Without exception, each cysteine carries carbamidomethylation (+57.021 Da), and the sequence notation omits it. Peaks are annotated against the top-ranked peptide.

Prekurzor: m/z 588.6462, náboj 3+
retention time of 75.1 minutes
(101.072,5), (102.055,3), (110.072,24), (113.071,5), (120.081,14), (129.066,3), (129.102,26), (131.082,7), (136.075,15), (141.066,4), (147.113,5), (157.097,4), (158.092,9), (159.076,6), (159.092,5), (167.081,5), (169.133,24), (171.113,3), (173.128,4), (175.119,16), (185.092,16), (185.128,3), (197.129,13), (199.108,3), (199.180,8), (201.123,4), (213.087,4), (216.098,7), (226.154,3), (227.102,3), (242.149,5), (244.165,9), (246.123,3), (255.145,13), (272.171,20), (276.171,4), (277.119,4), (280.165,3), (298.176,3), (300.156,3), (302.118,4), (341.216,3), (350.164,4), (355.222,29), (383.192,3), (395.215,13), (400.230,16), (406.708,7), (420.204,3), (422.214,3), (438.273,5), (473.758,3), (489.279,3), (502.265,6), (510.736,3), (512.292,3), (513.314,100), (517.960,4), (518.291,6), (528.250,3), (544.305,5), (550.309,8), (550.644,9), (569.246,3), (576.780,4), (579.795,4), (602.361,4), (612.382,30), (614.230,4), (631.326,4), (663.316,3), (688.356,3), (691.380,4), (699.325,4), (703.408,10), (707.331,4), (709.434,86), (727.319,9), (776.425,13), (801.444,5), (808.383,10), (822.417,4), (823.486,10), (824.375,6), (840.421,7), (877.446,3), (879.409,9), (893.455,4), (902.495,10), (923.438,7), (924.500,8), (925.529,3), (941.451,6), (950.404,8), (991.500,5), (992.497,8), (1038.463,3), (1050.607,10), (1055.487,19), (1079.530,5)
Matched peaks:
- imm Q, 101.07
- imm H, 110.07
- a2, 131.08
- b2-H2O, 141.07
- y1-NH3, 158.09
- b2, 159.08
- internal PV-CO, 169.13
- y1, 175.12
- internal PV, 197.13
- internal TN, 216.10
- internal LQ, 242.15
- y2-NH3, 255.15
- y2, 272.17
- internal VLQ, 341.22
- y6 2+, 355.22
- y3, 400.23
- internal GNHL, 422.21
- internal PVLQ, 438.27
- y4, 513.31
- b10 2+, 528.25
- b11 2+, 576.78
- y5, 612.38
- b6, 614.23
- b7-CH4SO, 663.32
- a7, 699.33
- y6, 709.43
- b7, 727.32
- b9-CH4SO, 877.45
- b9-H2O, 923.44
- b9, 941.45
- b10-CH4SO, 991.50
- b10-NH3, 1038.46
- b10, 1055.49
ID: GTM(ox)GNHLLTNPVLQPR [99%]
Modified residues: oxidation on M3 | Formula: C75H126N24O23S | Bond coverage: 10 of 15 | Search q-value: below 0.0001 | From protein: Adhesion G protein-coupled receptor L1 (Adgrl1, Q80TR1) | Protein positions: 1173-1188 | Protein's organism: Mus musculus | Neutral mass: 1762.917 Da | Order not shown by the fragments: G1-T2, M3-H6, L8-T9

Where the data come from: The sample originates from Mus musculus. Conditions of this sample: genotype: wild type; material: forebrain; extract: integral membrane fraction (carbonate-extracted); time: adult. Digestion protease: trypsin.